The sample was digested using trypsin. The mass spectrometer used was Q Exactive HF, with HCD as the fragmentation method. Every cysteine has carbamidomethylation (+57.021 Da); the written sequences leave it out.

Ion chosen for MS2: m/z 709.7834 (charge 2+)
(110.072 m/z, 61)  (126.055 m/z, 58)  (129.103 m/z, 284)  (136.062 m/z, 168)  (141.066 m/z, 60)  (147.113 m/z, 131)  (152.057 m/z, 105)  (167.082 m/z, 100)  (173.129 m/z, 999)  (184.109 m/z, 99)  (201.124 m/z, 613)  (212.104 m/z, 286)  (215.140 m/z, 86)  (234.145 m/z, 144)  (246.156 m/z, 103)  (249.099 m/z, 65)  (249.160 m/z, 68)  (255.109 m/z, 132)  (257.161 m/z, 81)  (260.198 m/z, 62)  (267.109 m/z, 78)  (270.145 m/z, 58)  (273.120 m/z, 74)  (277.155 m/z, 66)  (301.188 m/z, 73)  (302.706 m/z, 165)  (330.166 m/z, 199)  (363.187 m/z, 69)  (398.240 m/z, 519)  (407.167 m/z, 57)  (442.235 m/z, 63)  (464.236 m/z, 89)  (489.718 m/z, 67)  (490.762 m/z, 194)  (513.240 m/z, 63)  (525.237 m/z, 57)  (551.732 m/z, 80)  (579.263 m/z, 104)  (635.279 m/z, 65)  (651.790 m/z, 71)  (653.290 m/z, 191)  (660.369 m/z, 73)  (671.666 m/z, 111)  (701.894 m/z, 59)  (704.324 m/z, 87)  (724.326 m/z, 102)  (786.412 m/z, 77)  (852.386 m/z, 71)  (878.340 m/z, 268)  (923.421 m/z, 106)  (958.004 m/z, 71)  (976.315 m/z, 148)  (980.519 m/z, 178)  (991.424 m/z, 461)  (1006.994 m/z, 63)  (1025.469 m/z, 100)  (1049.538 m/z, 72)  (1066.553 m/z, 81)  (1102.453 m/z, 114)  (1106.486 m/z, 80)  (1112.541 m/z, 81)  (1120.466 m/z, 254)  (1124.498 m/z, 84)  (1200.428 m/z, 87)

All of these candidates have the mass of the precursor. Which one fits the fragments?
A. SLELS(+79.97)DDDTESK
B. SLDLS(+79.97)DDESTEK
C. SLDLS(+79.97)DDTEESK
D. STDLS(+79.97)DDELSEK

Answer A: SLELS(+79.97)DDDTESK. Matched fragment ions of the b and y series: 8 for A, 3 for B, 4 for C and 2 for D.

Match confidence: secure
Labelled peaks:
y1-H2O 129.10
y1 147.11
a2 173.13
b2 201.12
y2 234.15
b3 330.17
y3 363.19
y4 464.24
y5 579.26
y8-H3PO4 878.34
y8 976.32
y9-H3PO4 991.42
y10-H3PO4 1120.47
y10-H2O 1200.43